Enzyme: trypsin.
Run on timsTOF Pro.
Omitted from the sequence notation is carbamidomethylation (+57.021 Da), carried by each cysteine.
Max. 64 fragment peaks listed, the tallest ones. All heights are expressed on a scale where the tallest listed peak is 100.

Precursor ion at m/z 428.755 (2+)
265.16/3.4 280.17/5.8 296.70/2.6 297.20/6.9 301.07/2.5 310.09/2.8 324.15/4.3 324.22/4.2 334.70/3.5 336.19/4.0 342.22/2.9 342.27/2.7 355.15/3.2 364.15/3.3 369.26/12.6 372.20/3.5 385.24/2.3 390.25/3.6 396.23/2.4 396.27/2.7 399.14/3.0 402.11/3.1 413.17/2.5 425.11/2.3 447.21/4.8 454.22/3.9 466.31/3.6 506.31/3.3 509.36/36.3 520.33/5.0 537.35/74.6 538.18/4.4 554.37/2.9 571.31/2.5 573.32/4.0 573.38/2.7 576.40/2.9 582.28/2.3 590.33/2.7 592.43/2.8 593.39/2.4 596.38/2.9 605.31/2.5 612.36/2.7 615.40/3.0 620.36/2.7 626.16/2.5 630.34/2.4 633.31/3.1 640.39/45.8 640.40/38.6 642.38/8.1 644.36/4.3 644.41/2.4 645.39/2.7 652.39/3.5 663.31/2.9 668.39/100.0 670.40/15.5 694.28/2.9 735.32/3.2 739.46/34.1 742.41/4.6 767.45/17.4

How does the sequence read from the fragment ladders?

The precursor appears at m/z 428.755 with charge 2+; its neutral mass is 855.495 Da.

b-ion series, N-terminus onward, starting at 1.007 (a proton):
b? 369.26: +368.25 = a stretch that the mass alone does not identify
b? 466.31: +97.05 = P
b? 537.35: +71.04 = A
b? 668.39: +131.04 = M
b? 767.45: +99.06 = V
MH+ - H2O - last b ion: 71.04 = A

The steps fix [gap 368.25]PAMVA, where a mass stands for residues that they leave open.

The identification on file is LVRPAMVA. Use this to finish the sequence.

LVR accounts for the 368.25 gap (calc. 368.254).
The peptide's calculated mass is 855.500 Da.

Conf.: almost certain
Ions assigned: b6 668.39, b5 537.35, a6 640.39, a5 509.36, a7 739.46, b7 767.45, b3 369.26, b5-17 520.33, y6 644.36, b4 466.31, b6(2+) 334.70